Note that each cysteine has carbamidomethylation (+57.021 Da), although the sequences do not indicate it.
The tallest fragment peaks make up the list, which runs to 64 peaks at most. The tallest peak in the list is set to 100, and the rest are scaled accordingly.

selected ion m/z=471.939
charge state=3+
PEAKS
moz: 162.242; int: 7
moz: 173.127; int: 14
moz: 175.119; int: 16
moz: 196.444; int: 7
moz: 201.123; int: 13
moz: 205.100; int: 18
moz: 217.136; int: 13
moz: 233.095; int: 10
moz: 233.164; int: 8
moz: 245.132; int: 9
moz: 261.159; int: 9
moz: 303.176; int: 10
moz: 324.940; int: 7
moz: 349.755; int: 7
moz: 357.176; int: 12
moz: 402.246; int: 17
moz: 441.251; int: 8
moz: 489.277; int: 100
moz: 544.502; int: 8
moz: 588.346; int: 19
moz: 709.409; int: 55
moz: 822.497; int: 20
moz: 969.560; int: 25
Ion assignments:
y1 +R: 175.119
y3 +NI: 402.246
y6 +GLH: 709.409
y7 +L: 822.497
y8 +F: 969.560
b2 +VT: 201.123
a2: 173.127
ID: VTMLFLGLHNIR
Match probability: 0.99
Formula: C65H108N18O15S
From protein: Aspartate--tRNA ligase, cytoplasmic (dars-1, Q03577)
Protein positions: 506-517
Organism: Caenorhabditis elegans

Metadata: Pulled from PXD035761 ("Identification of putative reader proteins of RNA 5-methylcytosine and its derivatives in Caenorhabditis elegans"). Sample from Caenorhabditis elegans. Experimental condition: material: whole worm lysate, RNA bait pulldown; time: gravid adult; medium: NGM plates with E. coli HB101. The sample was digested using trypsin. The instrument used was Q Exactive. The peak lists were processed by MaxQuant, which moves fragments of known charge to their 1+ m/z.